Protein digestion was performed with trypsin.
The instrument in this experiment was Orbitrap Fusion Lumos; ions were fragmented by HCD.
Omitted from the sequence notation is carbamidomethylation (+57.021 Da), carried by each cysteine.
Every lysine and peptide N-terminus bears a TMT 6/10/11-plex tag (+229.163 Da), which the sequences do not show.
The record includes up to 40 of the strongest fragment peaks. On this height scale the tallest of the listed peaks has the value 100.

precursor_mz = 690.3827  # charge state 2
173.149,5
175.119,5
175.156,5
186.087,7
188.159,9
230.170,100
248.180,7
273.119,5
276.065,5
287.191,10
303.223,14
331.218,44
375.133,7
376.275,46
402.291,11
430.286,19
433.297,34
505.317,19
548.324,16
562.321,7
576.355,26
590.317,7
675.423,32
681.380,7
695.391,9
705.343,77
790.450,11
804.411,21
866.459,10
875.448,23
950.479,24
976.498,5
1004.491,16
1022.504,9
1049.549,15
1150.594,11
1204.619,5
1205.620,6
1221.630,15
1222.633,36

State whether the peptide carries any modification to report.
The answer is no.

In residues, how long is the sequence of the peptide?
Its length is 8 residues.

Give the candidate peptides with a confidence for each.
TVCDVAEK [very high, 99%]

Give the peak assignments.
* 376.275 = y1
* 505.317 = y2
* 576.355 = y3
* 675.423 = y4
* 790.450 = y5
* 950.479 = y6
* 1049.549 = y7
* 331.218 = b1
* 430.286 = b2
* 590.317 = b3
* 705.343 = b4
* 804.411 = b5
* 875.448 = b6
* 1004.491 = b7
* 303.223 = a1
* 402.291 = a2
* 562.321 = a3
* 976.498 = a7
* 681.380 = prec-H2O^2
* 276.065 = internal CD
* 375.133 = internal VCD
* 230.170 = cleaved tag

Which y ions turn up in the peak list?
y1, y2, y3, y4, y5, y6 and y7.